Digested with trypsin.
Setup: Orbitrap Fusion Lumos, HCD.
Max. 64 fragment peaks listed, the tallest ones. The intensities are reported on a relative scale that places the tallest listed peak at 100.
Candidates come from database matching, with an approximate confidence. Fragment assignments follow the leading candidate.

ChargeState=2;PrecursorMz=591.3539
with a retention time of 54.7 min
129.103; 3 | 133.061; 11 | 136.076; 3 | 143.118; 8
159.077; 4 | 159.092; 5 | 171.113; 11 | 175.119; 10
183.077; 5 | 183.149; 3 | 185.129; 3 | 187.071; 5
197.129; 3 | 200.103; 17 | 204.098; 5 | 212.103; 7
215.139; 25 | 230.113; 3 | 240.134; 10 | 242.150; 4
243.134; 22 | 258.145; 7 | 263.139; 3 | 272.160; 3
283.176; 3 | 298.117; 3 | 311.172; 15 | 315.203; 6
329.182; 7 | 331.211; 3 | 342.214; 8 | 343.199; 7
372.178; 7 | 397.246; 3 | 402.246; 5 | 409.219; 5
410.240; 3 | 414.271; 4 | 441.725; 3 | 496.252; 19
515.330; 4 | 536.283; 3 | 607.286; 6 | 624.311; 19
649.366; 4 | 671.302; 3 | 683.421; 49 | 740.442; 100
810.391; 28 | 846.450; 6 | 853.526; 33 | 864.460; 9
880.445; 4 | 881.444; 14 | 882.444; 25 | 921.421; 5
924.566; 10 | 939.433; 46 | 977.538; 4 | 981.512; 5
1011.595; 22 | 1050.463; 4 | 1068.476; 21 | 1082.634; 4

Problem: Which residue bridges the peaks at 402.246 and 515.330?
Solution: The gap comes to 113.084. The residue that fits is leucine or isoleucine (L/I), residue mass 113.084.

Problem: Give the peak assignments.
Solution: [(143.118, "a2"), (159.077, "internal AS"), (171.113, "b2"), (175.119, "y1"), (185.129, "internal AL"), (212.103, "internal ASA-H2O"), (230.113, "internal ASA"), (240.134, "b3-H2O"), (242.150, "internal ALG"), (258.145, "b3"), (272.160, "internal SAL"), (311.172, "b4-H2O"), (329.182, "b4"), (331.211, "y3"), (342.214, "y7++"), (343.199, "internal ASAL"), (402.246, "y4"), (410.240, "internal PALAG"), (515.330, "y5"), (649.366, "b8-H2O"), (683.421, "y7"), (740.442, "y8"), (853.526, "y9"), (924.566, "y10"), (1011.595, "y11"), (1082.634, "y12")]

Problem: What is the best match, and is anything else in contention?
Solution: VASALGPALAGVR, near certain
Another precursor seems to contribute: IEEWQSSFR, 2+, precursor 591.28. Ions: b2 243.134, b3 372.178, y3 409.219, y4 496.252, y5 624.311, y6 810.391, y7 939.433, y8 1068.476